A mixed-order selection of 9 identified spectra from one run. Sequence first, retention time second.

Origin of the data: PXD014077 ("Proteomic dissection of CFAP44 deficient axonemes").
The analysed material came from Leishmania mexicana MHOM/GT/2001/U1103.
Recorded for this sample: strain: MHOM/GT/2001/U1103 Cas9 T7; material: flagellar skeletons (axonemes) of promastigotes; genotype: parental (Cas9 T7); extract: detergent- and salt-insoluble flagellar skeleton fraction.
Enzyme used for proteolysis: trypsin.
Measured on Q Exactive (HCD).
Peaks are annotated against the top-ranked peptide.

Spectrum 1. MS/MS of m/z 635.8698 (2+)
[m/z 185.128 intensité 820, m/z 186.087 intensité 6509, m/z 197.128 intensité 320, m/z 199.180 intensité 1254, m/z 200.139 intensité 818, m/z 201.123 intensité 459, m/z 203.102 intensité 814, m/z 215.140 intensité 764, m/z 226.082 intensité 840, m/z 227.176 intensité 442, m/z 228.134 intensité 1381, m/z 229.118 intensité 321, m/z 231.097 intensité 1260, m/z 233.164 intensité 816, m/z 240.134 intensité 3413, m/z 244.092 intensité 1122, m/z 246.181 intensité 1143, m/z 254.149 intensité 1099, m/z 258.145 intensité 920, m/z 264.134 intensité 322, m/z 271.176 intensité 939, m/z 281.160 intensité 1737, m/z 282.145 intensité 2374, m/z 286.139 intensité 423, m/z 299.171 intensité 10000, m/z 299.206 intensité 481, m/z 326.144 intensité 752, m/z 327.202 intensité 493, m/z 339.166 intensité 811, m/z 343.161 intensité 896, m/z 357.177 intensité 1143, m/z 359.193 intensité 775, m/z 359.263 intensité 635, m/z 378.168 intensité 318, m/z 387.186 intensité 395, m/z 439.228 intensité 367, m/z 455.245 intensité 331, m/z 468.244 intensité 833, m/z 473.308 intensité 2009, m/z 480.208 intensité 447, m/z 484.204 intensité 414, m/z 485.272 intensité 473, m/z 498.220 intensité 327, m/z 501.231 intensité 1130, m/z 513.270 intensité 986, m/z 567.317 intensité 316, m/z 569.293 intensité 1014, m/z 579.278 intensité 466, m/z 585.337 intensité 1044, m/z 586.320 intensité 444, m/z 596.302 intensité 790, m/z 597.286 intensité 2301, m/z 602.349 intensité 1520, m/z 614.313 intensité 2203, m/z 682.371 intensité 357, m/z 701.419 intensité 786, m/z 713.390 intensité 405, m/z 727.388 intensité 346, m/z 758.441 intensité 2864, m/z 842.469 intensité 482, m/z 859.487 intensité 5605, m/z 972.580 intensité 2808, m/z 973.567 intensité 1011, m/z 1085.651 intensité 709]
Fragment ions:
m/z 246.181: y2 +VK
m/z 359.263: y3 +L
m/z 473.308: y4 +N
m/z 602.349: y5 +E
m/z 701.419: y6 +V
m/z 758.441: y7 +G
m/z 859.487: y8 +T
m/z 972.580: y9 +L
m/z 1085.651: y10 +L
m/z 186.087: b2 +NA
m/z 299.171: b3 +L
m/z 842.469: y8-NH3
m/z 281.160: b3-H2O
m/z 282.145: b3-NH3
m/z 271.176: a3
m/z 185.128: int. AL
m/z 197.128: int. LT-H2O
m/z 199.180: int. LL-CO
m/z 200.139: int. NL-CO
m/z 201.123: int. VE-CO
m/z 215.140: int. LT
m/z 226.082: int. EN-H2O
m/z 227.176: int. LL
m/z 228.134: int. NL
m/z 229.118: int. VE
m/z 240.134: int. TGV-H2O
m/z 244.092: int. EN
m/z 258.145: int. TGV
m/z 286.139: int. GVE
m/z 327.202: int. NLV
m/z 339.166: int. ENL-H2O
m/z 343.161: int. VEN
m/z 357.177: int. ENL
m/z 387.186: int. TGVE
Possible peptides:
1. NALLTGVENLVK (99%)
RT (min): 63.5

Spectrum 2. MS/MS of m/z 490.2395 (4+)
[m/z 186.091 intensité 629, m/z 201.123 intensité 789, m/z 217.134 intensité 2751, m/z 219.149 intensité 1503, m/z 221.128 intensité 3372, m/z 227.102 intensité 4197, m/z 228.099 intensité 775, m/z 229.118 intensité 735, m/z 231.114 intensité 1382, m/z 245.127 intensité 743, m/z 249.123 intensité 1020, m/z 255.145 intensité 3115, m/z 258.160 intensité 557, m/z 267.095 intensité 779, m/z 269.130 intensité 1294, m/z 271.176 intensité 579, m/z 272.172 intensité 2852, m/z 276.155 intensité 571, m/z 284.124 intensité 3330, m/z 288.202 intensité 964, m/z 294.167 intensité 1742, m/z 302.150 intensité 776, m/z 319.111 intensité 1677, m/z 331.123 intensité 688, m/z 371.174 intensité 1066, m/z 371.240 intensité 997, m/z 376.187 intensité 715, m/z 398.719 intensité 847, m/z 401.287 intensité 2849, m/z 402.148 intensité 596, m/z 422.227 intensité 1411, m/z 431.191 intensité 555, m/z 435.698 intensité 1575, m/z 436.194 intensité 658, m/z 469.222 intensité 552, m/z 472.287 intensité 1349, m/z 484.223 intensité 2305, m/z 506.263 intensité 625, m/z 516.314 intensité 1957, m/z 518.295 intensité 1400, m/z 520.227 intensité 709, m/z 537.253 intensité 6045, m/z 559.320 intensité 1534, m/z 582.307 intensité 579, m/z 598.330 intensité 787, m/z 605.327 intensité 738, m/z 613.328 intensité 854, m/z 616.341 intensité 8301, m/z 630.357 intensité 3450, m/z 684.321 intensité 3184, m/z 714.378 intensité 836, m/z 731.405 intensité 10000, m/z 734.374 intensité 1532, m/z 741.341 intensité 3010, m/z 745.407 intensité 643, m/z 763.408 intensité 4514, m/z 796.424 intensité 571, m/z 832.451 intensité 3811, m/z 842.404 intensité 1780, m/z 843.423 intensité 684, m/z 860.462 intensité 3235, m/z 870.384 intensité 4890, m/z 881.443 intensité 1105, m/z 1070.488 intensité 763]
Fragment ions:
m/z 272.172: y2 +PR
m/z 371.240: y3 +V
m/z 472.287: y4 +T
m/z 559.320: y5 +S
m/z 616.341: y6 +G
m/z 763.408: y7 +F
m/z 860.462: y8 +P
m/z 294.167: b2 +RH
m/z 422.227: b3 +Q
m/z 537.253: b4 +D
m/z 269.130: b4^2
m/z 684.321: b5 +F
m/z 741.341: b6 +G
m/z 371.174: b6^2
m/z 870.384: b7 +E
m/z 435.698: b7^2
m/z 484.223: b8^2 +P
m/z 255.145: y2-NH3
m/z 598.330: y6-H2O
m/z 276.155: b2-H2O
m/z 520.227: b4-NH3
m/z 201.123: int. TV
m/z 217.134: int. PF-CO
m/z 227.102: int. EP
m/z 245.127: int. PF
m/z 284.124: int. GEP
m/z 302.150: int. PFG
m/z 431.191: int. FGEP
Possible peptides:
1. RHQDFGEPMPFGSTVPR (99%)
RT (min): 44.0

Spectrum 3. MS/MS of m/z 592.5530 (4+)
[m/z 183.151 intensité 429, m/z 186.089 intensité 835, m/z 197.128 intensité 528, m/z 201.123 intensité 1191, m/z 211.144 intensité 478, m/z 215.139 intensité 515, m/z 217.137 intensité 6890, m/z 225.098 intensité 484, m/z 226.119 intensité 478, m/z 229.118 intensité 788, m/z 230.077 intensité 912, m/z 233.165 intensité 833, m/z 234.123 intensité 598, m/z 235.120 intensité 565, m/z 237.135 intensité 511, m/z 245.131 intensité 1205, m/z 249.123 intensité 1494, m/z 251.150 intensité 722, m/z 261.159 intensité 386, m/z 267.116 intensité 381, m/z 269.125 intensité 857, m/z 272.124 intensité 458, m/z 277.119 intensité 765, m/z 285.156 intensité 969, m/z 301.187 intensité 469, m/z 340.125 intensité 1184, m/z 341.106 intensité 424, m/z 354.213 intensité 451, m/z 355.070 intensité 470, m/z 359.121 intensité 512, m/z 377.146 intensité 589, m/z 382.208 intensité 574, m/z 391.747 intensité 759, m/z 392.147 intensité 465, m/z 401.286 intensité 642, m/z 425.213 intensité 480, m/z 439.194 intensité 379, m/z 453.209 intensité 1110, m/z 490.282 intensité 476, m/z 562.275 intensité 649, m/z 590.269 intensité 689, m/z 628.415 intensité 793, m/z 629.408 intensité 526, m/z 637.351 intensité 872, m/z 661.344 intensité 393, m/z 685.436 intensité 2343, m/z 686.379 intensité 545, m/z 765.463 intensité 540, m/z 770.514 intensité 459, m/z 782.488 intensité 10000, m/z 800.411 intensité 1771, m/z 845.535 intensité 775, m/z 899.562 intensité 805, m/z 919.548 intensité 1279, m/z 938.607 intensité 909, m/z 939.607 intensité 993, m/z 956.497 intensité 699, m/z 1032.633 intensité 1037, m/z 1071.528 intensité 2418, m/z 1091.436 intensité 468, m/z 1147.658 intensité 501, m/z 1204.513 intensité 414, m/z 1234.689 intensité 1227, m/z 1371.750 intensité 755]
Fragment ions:
m/z 401.286: y3 +LLR
m/z 628.415: y5 +NI
m/z 685.436: y6 +G
m/z 782.488: y7 +P
m/z 391.747: y7^2
m/z 919.548: y8 +H
m/z 1032.633: y9 +L
m/z 1147.658: y10 +D
m/z 1234.689: y11 +S
m/z 1371.750: y12 +H
m/z 686.379: y12^2
m/z 245.131: b2 +ML
m/z 765.463: y7-NH3
m/z 217.137: a2
m/z 201.123: int. DL-CO
m/z 225.098: int. HS
m/z 229.118: int. DL
m/z 230.077: int. DN
m/z 233.165: int. LF-CO
m/z 235.120: int. HP
m/z 237.135: int. VH
m/z 249.123: int. FE-CO
m/z 251.150: int. LH
m/z 261.159: int. LF
m/z 269.125: int. PGN
m/z 277.119: int. FE
m/z 285.156: int. GNI
m/z 340.125: int. HSD
m/z 359.121: int. EDN
m/z 377.146: int. DNF
m/z 382.208: int. PGNI
m/z 392.147: int. FED
m/z 439.194: int. VHSD
m/z 453.209: int. HSDL
Possible peptides:
1. MLFEDNFVHSDLHPGNILLR (99%)
RT (min): 65.1

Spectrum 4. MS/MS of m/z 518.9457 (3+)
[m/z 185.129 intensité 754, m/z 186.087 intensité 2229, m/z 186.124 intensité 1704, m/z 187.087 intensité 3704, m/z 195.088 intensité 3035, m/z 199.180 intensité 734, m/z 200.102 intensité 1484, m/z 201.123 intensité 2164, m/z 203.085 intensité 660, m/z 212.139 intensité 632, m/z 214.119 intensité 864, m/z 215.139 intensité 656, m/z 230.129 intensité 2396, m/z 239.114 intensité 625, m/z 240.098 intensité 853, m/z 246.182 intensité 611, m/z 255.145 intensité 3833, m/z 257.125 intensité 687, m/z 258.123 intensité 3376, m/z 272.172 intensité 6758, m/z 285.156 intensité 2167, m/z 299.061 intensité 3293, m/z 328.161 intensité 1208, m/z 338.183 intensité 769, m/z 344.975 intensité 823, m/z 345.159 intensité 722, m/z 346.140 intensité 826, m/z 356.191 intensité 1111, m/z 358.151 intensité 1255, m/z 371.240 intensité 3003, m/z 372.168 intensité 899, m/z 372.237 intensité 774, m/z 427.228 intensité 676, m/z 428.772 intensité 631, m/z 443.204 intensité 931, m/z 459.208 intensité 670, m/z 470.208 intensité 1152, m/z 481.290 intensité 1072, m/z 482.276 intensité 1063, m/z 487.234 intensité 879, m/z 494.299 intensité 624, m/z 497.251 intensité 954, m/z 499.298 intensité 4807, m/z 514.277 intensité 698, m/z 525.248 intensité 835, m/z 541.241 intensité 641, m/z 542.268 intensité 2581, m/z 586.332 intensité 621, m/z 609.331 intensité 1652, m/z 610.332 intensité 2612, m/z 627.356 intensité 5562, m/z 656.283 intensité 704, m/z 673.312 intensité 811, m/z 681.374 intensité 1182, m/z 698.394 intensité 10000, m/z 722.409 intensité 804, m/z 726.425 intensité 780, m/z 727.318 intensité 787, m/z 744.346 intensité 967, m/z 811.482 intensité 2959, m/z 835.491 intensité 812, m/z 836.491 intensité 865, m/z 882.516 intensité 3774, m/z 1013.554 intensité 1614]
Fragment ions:
m/z 272.172: y2 +PR
m/z 371.240: y3 +V
m/z 186.124: y3^2
m/z 499.298: y4 +Q
m/z 627.356: y5 +Q
m/z 698.394: y6 +A
m/z 811.482: y7 +I
m/z 882.516: y8 +A
m/z 1013.554: y9 +M
m/z 258.123: b2 +AW
m/z 443.204: b4 +AN
m/z 542.268: b5 +V
m/z 673.312: b6 +M
m/z 744.346: b7 +A
m/z 255.145: y2-NH3
m/z 481.290: y4-H2O
m/z 482.276: y4-NH3
m/z 610.332: y5-NH3
m/z 681.374: y6-NH3
m/z 525.248: b5-NH3
m/z 656.283: b6-NH3
m/z 727.318: b7-NH3
m/z 230.129: a2
m/z 514.277: a5
m/z 185.129: int. AI
m/z 186.087: int. AN
m/z 200.102: int. AQ
m/z 203.085: int. MA
m/z 214.119: int. NV
m/z 257.125: int. QQ
m/z 285.156: int. ANV
m/z 328.161: int. AQQ
m/z 345.159: int. NVM
m/z 356.191: int. QQV
m/z 372.168: int. WAN
m/z 427.228: int. AQQV
Possible peptides:
1. AWANVMAIAQQVPR (99%)
RT (min): 65.2

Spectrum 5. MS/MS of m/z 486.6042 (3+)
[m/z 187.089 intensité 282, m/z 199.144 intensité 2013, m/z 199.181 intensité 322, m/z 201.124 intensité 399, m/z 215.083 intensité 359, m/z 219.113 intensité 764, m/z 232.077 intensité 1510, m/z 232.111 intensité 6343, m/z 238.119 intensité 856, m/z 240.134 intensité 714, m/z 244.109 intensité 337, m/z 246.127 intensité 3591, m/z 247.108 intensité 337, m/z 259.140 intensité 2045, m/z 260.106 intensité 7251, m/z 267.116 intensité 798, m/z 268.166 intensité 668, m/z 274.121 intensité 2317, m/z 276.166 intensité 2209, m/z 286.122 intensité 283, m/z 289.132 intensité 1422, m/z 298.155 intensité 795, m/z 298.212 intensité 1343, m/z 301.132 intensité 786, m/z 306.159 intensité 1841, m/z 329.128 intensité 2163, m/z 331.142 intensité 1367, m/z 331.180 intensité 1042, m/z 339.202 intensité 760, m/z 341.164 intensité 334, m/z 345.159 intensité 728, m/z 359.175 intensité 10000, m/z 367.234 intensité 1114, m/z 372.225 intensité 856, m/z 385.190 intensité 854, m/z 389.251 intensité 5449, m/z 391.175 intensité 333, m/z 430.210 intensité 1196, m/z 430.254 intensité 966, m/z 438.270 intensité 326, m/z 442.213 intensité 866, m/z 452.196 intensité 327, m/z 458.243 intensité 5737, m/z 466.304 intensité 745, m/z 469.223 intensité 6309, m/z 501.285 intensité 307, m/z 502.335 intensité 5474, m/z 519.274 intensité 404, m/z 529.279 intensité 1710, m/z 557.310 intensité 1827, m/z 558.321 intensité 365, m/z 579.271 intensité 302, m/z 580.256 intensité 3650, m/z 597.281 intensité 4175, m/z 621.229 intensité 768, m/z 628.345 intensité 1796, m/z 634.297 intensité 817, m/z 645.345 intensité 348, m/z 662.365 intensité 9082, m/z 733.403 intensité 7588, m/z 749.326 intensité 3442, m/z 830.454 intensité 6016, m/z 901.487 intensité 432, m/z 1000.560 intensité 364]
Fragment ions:
m/z 276.166: y2 +TR
m/z 389.251: y3 +I
m/z 502.335: y4 +I
m/z 662.365: y5 +C[Carbamidomethyl]
m/z 733.403: y6 +A
m/z 830.454: y7 +P
m/z 901.487: y8 +A
m/z 1000.560: y9 +V
m/z 260.106: b2 +C[Carbamidomethyl]V
m/z 359.175: b3 +V
m/z 458.243: b4 +V
m/z 557.310: b5 +V
m/z 628.345: b6 +A
m/z 259.140: y2-NH3
m/z 372.225: y3-NH3
m/z 645.345: y5-NH3
m/z 341.164: b3-H2O
m/z 232.111: a2
m/z 331.180: a3
m/z 199.144: int. VV
m/z 232.077: int. AC[Carbamidomethyl]
m/z 240.134: int. APA
m/z 246.127: int. C[Carbamidomethyl]I-CO
m/z 268.166: int. VAP
m/z 274.121: int. C[Carbamidomethyl]I
m/z 298.212: int. VVV
m/z 329.128: int. PAC[Carbamidomethyl]
m/z 339.202: int. VAPA
m/z 345.159: int. AC[Carbamidomethyl]I
m/z 367.234: int. VVAP
m/z 442.213: int. PAC[Carbamidomethyl]I
Possible peptides:
1. C[Carbamidomethyl]VVVVAPAC[Carbamidomethyl]IITR (99%)
Another precursor seems to contribute: KWGFDDLQYMR [z=3] - y2 306.159, y3 469.223, b4 519.274, y4 597.281, b5 634.297, b6 749.326
RT (min): 56.4

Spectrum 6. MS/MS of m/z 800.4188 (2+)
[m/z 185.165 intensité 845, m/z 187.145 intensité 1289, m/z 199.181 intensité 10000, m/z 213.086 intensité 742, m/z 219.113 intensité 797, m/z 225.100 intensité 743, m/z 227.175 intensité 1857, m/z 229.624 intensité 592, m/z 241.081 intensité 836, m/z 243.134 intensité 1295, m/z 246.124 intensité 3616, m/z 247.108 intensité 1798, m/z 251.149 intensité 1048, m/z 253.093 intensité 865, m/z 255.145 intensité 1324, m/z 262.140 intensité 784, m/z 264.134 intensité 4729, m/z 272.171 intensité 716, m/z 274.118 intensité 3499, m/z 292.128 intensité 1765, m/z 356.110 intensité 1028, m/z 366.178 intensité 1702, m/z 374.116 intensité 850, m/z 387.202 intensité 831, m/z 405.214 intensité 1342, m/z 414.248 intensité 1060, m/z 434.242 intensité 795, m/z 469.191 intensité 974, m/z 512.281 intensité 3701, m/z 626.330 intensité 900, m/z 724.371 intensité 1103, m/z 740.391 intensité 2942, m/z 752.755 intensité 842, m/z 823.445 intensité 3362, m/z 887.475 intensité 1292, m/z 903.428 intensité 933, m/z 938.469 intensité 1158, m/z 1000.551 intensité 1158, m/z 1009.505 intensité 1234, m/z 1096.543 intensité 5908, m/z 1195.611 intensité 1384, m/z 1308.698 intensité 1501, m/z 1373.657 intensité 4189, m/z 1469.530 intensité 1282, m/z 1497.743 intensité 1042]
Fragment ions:
m/z 272.171: y2 +PR
m/z 414.248: y4 +AA
m/z 724.371: y6 +FY
m/z 823.445: y7 +V
m/z 938.469: y8 +D
m/z 1009.505: y9 +A
m/z 1096.543: y10 +S
m/z 1195.611: y11 +V
m/z 1308.698: y12 +I
m/z 292.128: b2 +QY
m/z 405.214: b3 +I
m/z 255.145: y2-NH3
m/z 274.118: b2-H2O
m/z 387.202: b3-H2O
m/z 264.134: a2
Possible peptides:
1. QYIVSADVFYAAPR (90%)
RT (min): 59.8

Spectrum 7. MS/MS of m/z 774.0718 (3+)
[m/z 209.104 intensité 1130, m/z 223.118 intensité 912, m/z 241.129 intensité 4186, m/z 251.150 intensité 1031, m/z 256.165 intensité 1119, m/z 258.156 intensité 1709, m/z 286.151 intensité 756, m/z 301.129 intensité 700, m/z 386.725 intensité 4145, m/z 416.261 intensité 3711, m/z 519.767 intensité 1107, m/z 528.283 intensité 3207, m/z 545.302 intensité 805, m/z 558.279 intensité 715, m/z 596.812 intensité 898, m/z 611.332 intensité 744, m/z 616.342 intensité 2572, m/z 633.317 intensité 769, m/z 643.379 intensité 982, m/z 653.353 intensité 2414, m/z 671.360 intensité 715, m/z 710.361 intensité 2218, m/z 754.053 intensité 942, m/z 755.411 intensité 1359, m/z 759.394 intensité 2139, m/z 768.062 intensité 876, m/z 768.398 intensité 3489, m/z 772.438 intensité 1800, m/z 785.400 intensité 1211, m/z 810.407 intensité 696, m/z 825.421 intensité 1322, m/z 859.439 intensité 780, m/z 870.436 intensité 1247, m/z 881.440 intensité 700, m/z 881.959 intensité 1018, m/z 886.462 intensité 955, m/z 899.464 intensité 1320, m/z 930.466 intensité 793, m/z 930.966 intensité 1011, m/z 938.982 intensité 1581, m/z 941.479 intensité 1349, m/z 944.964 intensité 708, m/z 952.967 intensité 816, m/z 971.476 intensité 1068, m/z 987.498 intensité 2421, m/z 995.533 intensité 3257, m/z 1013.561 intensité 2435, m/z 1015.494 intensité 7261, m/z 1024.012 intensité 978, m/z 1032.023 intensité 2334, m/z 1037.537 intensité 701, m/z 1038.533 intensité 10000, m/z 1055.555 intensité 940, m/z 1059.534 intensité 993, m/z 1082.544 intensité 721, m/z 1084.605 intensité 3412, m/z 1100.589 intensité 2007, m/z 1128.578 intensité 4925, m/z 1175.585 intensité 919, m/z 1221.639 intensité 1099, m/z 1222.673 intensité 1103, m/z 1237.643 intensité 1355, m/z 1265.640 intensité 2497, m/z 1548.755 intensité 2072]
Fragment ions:
m/z 416.261: y4
m/z 545.302: y5 +E
m/z 616.342: y6 +A
m/z 772.438: y7 +R
m/z 386.725: y7^2
m/z 1055.555: y10 +PAD
m/z 528.283: y10^2
m/z 596.812: y11^2 +H
m/z 653.353: y12^2 +L
m/z 768.398: y14^2 +TE
m/z 825.421: y15^2 +N
m/z 881.959: y16^2 +L
m/z 938.982: y17^2 +N
m/z 1032.023: y18^2 +W
m/z 258.156: b2 +TR
m/z 558.279: b4 +WN
m/z 671.360: b5 +L
m/z 785.400: b6 +N
m/z 886.462: b7 +T
m/z 1015.494: b8 +E
m/z 1128.578: b9 +L
m/z 1265.640: b10 +H
m/z 633.317: b10^2
m/z 1548.755: b13 +PAD
m/z 952.967: b16^2 +RAE
m/z 286.151: y3-NH3
m/z 755.411: y7-NH3
m/z 870.436: y8-NH3
m/z 941.479: y9-NH3
m/z 1037.537: y10-H2O
m/z 1038.533: y10-NH3
m/z 519.767: y10-NH3^2
m/z 1175.585: y11-NH3
m/z 759.394: y14-H2O^2
m/z 930.466: y17-NH3^2
m/z 241.129: b2-NH3
m/z 987.498: a8
m/z 1100.589: a9
m/z 1237.643: a10
m/z 768.062: p-H2O^3
m/z 251.150: int. LH
m/z 301.129: int. WN
m/z 930.966: y17-NH3^2+i
Possible peptides:
1. TRWNLNTELHPADRAEIGAR (99%)
RT (min): 39.1

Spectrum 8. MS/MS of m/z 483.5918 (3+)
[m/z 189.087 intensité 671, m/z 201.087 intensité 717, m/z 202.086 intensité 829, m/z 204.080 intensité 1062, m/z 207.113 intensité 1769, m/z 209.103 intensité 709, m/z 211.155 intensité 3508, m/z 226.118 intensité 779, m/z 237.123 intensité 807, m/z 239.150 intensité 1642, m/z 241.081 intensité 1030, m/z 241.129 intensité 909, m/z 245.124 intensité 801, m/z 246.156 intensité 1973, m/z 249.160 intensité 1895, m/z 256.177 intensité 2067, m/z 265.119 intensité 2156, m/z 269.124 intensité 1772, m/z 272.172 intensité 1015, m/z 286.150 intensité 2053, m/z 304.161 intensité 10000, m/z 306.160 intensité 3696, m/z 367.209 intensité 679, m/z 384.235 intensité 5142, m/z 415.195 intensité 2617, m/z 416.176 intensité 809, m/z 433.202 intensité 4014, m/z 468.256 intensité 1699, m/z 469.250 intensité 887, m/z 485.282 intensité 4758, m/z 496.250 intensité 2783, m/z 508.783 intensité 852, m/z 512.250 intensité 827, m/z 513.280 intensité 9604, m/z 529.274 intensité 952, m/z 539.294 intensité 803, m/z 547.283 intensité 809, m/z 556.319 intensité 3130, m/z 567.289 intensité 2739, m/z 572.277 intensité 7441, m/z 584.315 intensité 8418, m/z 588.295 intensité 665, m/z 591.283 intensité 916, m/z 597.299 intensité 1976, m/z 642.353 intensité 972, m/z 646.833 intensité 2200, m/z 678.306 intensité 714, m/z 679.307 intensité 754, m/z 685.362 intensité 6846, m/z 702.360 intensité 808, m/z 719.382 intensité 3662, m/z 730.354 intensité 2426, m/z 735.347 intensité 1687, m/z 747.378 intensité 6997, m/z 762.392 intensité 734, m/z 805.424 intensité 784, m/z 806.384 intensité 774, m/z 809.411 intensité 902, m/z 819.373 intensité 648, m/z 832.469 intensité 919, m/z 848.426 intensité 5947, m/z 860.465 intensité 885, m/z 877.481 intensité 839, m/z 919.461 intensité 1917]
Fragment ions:
m/z 304.161: y2 +ER
m/z 433.202: y3 +E
m/z 597.299: y9^2
m/z 646.833: y10^2 +V
m/z 256.177: b2 +RV
m/z 384.235: b3 +Q
m/z 513.280: b4 +E
m/z 584.315: b5 +A
m/z 747.378: b6 +Y
m/z 860.465: b7 +I
m/z 508.783: b8^2 +R
m/z 286.150: y2-H2O
m/z 415.195: y3-H2O
m/z 416.176: y3-NH3
m/z 572.277: y4-NH3
m/z 685.362: y5-NH3
m/z 848.426: y6-NH3
m/z 919.461: y7-NH3
m/z 588.295: y9-H2O^2
m/z 239.150: b2-NH3
m/z 367.209: b3-NH3
m/z 496.250: b4-NH3
m/z 567.289: b5-NH3
m/z 730.354: b6-NH3
m/z 485.282: a4
m/z 556.319: a5
m/z 719.382: a6
m/z 832.469: a7
m/z 201.087: int. EA
Possible peptides:
1. RVQEAYIREER (99%)
RT (min): 18.5

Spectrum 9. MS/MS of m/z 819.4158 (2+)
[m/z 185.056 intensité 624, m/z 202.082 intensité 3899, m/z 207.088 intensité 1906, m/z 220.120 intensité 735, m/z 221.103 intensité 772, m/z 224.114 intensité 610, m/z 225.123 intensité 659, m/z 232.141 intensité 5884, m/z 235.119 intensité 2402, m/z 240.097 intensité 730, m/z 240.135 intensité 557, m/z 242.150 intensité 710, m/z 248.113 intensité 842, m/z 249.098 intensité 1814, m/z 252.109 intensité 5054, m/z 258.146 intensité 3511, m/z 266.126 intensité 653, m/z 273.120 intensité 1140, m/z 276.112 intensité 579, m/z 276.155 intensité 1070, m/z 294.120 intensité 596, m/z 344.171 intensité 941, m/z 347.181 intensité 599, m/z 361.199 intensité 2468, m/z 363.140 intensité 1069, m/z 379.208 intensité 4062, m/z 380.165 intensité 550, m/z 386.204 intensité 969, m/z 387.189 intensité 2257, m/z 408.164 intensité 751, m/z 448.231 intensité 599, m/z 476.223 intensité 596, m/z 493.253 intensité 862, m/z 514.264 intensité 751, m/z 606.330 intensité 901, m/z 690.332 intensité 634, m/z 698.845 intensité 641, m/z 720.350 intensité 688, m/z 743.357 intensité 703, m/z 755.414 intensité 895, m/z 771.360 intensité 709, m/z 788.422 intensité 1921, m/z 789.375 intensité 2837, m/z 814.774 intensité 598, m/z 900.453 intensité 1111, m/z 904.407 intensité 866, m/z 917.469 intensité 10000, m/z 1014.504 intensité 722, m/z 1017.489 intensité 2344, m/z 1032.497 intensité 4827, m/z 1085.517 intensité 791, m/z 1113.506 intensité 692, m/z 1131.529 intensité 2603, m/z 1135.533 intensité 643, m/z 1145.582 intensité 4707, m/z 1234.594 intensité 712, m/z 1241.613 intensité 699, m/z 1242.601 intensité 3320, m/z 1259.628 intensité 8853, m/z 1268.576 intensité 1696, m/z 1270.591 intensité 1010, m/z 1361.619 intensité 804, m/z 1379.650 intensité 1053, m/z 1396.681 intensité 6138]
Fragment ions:
m/z 276.155: y2 +EK
m/z 788.422: y6
m/z 917.469: y7 +E
m/z 1032.497: y8 +D
m/z 1145.582: y9 +L
m/z 1259.628: y10 +N
m/z 1396.681: y11 +H
m/z 698.845: y11^2
m/z 242.150: b2 +LQ
m/z 379.208: b3 +H
m/z 493.253: b4 +N
m/z 606.330: b5 +L
m/z 258.146: y2-H2O
m/z 386.204: y3-H2O
m/z 387.189: y3-NH3
m/z 900.453: y7-NH3
m/z 1241.613: y10-H2O
m/z 1242.601: y10-NH3
m/z 1379.650: y11-NH3
m/z 690.332: y11-NH3^2
m/z 225.123: b2-NH3
m/z 361.199: b3-H2O
m/z 476.223: b4-NH3
m/z 224.114: int. HN-CO
m/z 252.109: int. HN
m/z 266.126: int. QH
m/z 380.165: int. QHN
m/z 514.264: int. LDER
Possible peptides:
1. LQHNLDEREVQEK (99%)
RT (min): 17.9